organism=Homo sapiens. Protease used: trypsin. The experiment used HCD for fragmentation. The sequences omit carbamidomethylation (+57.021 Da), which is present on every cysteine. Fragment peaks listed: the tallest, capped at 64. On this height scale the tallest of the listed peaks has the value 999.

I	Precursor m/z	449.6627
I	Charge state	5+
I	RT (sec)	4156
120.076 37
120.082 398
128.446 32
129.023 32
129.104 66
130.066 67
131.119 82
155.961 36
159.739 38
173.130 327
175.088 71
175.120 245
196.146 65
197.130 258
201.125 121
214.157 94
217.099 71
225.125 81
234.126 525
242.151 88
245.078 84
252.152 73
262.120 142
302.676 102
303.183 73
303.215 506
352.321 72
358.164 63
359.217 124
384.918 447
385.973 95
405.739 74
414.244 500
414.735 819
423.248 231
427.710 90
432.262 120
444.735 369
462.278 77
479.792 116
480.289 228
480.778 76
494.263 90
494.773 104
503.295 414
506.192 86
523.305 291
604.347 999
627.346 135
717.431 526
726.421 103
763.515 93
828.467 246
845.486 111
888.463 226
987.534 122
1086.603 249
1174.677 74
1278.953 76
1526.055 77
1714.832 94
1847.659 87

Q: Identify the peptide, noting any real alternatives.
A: NFDEILRVVISLQLTAEKR
Assignment confidence: 0.99

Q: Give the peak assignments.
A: 120.082 is Imm-F | 173.130 is IS-CO internal | 175.120 is y1 | 201.125 is IS internal | 214.157 is LQ-CO internal | 234.126 is a2 | 242.151 is LQ internal | 245.078 is DE internal | 252.152 is y4++ | 262.120 is b2 | 302.676 is y5++ | 303.215 is y2 | 358.164 is DEI internal | 359.217 is y6++ | 414.244 is y3-H2O | 414.735 is y7-NH3++ | 423.248 is y7++ | 432.262 is y3 | 444.735 is b7++ | 479.792 is y8++ | 494.263 is b8++ | 503.295 is y4 | 506.192 is b4 | 523.305 is y9++ | 604.347 is y5 | 717.431 is y6 | 828.467 is y7-NH3 | 845.486 is y7 | 888.463 is b7 | 987.534 is b8 | 1086.603 is b9

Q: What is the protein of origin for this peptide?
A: Peroxiredoxin-6 (PRDX6, P30041), residues 156 to 174.

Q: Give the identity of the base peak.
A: The peak at m/z 604.347 belongs to y5, i.e. the last 5 residues (TAEKR), charge 1+.